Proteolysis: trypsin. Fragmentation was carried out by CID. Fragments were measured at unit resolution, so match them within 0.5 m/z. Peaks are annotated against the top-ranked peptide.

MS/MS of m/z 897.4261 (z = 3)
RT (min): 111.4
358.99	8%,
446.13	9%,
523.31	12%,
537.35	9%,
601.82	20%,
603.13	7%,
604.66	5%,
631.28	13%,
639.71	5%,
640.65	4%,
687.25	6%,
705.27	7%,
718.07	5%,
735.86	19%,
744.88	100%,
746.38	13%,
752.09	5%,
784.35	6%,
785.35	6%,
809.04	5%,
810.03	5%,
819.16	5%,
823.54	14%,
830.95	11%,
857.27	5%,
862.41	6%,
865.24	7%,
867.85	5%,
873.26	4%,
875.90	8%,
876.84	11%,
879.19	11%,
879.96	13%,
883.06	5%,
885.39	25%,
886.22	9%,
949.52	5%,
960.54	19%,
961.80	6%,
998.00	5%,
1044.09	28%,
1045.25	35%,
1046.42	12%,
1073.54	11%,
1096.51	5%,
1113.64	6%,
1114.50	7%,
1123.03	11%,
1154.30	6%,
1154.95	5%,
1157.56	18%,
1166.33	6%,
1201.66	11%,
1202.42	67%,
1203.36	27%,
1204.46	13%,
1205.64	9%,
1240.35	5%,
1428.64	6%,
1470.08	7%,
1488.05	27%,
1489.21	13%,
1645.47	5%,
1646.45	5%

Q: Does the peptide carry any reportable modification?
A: Yes, this peptide carries a TMT 6/10/11-plex tag on the N-terminus, carbamidomethylation on C1 and carbamidomethylation on C13.

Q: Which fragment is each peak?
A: 358.99 = y3; 446.13 = y4; 523.31 = y10++; 537.35 = b8++; 601.82 = b9++; 631.28 = b4; 705.27 = y7; 735.86 = y14-H2O++; 744.88 = y14++; 819.16 = y8; 823.54 = b13++; 960.54 = b7; 1044.09 = b17++; 1045.25 = y10; 1046.42 = y10 isotope; 1073.54 = b8; 1157.56 = b20-H2O++; 1202.42 = b9; 1203.36 = b9 isotope; 1428.64 = b11

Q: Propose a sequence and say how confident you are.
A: [+229.1629]-C[+57.0215]GALSLELEPEGC[+57.0215]PENTGTSPSR (secure)

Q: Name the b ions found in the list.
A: b4, b7, b8, b9, b11, b13 and b17.

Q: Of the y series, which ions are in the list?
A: y3, y4, y7, y8, y10 and y14.

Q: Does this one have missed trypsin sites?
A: The peptide contains none.